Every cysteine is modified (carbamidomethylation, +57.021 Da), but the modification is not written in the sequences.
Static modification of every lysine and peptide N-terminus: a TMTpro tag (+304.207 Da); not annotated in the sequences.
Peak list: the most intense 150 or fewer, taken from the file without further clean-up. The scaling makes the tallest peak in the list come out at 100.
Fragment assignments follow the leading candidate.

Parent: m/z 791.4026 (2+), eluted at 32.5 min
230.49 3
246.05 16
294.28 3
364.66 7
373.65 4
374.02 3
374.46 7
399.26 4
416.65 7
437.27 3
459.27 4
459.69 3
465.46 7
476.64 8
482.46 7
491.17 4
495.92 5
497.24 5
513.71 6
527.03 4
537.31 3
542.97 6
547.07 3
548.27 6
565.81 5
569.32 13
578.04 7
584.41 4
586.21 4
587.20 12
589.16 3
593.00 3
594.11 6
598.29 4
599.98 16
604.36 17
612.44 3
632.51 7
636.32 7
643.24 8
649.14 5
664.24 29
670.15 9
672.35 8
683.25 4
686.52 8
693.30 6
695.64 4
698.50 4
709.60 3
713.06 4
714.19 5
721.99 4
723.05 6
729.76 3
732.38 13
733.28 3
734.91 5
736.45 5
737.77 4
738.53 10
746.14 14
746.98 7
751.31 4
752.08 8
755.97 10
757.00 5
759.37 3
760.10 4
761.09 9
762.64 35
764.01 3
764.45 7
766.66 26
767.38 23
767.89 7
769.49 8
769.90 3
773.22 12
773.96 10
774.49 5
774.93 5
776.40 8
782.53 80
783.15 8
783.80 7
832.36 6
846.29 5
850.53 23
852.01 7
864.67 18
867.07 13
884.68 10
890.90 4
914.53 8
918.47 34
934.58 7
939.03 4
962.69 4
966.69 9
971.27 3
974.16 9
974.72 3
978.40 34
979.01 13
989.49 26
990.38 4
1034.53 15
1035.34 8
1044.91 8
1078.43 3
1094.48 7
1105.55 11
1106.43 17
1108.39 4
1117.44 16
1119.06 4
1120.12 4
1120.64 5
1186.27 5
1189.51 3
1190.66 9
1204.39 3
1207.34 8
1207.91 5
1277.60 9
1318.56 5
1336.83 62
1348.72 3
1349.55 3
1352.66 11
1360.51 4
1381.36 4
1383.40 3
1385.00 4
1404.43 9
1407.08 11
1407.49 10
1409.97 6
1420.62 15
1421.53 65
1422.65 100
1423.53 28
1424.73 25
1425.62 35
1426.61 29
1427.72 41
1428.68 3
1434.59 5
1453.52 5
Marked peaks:
246.05 → y2 +AR
604.36 → y6
732.38 → y7 +Q
918.47 → y9 +SV
989.49 → y10 +A
1117.44 → y11 +Q
664.24 → b3 +CQA
751.31 → b4 +S
850.53 → b5 +V
978.40 → b6 +Q
1106.43 → b8 +GA
1336.83 → b10 +TE
1407.49 → b11 +A
586.21 → y6-H2O
587.20 → y6-NH3
832.36 → b5-H2O
1189.51 → b9-H2O
1190.66 → b9-NH3
1318.56 → b10-H2O
437.27 → a1
636.32 → a3
782.53 → precursor-H2O²⁺
990.38 → y10 isotope
Best hit: CQASVQGATEAR
Confidence: almost certain
Close rivals: none found
Calculated mass: 1580.7901 Da | Residues whose order the peaks leave open: G7-A8, T9-E10

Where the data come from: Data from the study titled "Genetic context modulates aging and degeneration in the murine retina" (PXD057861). Taxonomy: Mus musculus. Experimental condition: material: retina; mixed conditions: nine mouse strains at 4, 12 and 18 months, both sexes, plus pooled carrier channel. Digestion: trypsin. Spectra were acquired by CID fragmentation; the instrument was Orbitrap Eclipse. Fragment masses are of low resolution, good to about 0.5 m/z.